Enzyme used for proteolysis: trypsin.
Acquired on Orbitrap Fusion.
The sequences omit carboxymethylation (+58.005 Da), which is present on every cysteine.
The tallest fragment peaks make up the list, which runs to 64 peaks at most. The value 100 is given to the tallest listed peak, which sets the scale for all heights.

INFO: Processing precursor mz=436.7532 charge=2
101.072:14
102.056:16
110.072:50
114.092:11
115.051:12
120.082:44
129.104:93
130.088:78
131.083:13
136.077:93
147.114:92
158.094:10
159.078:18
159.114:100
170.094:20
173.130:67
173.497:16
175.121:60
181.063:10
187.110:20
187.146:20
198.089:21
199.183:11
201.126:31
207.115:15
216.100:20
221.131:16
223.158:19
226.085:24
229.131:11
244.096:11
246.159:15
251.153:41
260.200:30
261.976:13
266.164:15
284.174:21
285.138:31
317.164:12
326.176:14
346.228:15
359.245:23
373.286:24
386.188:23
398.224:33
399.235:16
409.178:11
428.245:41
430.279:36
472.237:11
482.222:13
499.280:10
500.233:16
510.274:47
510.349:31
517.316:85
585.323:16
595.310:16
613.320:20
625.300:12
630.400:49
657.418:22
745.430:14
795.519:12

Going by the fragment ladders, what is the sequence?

The precursor sits at m/z 436.7532 with charge 2+, so the neutral mass is 871.492 Da.

y series read C-terminus first; origin at water plus a proton (19.018):
y1 147.114: +128.096 = K
y2 260.200: +113.086 = L/I
y3 373.286: +113.086 = L/I
y4 510.349: +137.063 = H
y5 657.418: +147.069 = F
From the last y ion up to MH+: 215.08 = possibly N + T, or Q + S

b series, N-terminal residue first, counted from a proton (1.007):
b? 115.051: +114.044 = a gap consistent with N, or G + G
b? 216.100: +101.049 = T
b? 500.233: +284.133 = possibly F + H
b? 613.320: +113.087 = L/I
Going from the last b ion to the whole peptide (MH+ minus water): 241.17 = possibly K + L/I

Result: {114.044}TFHLLK, incomplete where a mass is shown. Each L may be isoleucine.

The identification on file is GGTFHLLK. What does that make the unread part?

The gap of 114.044 is GG, calculated 114.043.
Total: 871.492 Da calculated, 871.492 Da from the precursor.

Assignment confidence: 99%
Peak labels:
mz,ion
147.114,y1+
260.200,y2+
373.286,y3+
510.349,y4+
657.418,y5+
115.051,b2+
216.100,b3+
500.233,b5+
613.320,b6+
129.104,y1-H2O+
130.088,y1-NH3+
399.235,y7-H2O++
198.089,b3-H2O+
482.222,b5-H2O+
595.310,b6-H2O+
472.237,a5+
585.323,a6+
428.245,p-NH3++
386.188,int(TFH)
398.224,int(FHL)
110.072,imm(H)
120.082,imm(F)